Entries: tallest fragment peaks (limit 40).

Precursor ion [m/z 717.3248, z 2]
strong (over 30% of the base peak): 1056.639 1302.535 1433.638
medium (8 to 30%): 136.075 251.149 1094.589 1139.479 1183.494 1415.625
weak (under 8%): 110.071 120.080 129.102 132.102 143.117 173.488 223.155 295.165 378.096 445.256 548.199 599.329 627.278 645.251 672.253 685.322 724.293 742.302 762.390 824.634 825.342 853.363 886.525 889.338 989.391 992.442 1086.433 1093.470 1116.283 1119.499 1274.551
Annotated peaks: 132.102: y1 | 295.165: y2 | 672.253: y5 | 989.391: y8 | 1086.433: y9 | 1183.494: y10 | 251.149: b2 | 445.256: b4 | 599.329: b6 | 762.390: b7 | 992.442: b9 | 1139.479: b10 | 1302.535: b11 | 1119.499: y10-CH4SO | 223.155: a2 | 1274.551: a11 | 685.322: prec-CH4SO^2 | 1433.638: prec | 378.096: DDM[+15.9949] internal | 548.199: PGYDD internal | 627.278: PPPGYD internal | 645.251: PPGYDD internal | 110.071: imm. H | 136.075: imm. Y
Candidate: HLPPPGYDDM[+15.9949]YL
Estimated confidence: 0.99
Modified residues: oxidation on M10
Chemical formula: C66H92N14O20S
Monoisotopic mass: 1432.6333 Da
Precursor mass error: +1.2 ppm
Explained intensity: 68%
Cleavages seen: 8 of 11
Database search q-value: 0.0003
Protein: Proteasome inhibitor PI31 subunit (PSMF1, Q92530)
Residues the ladder does not order: H1-L2, P5-G6

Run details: The sample was sourced from Homo sapiens. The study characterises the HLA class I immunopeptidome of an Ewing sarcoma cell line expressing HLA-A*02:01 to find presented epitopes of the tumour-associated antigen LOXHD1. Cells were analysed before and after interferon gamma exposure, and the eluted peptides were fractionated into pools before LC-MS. Sample details: run type: fraction series; strain: SK-N-MC expressing HLA-A*02:01; material: cells; health: Ewing sarcoma; treatment: untreated; extract: HLA class I peptides (bb7.2 immunoprecipitation); fraction: 5. The samples were not digested with a protease. Instrument for these spectra: Orbitrap Fusion.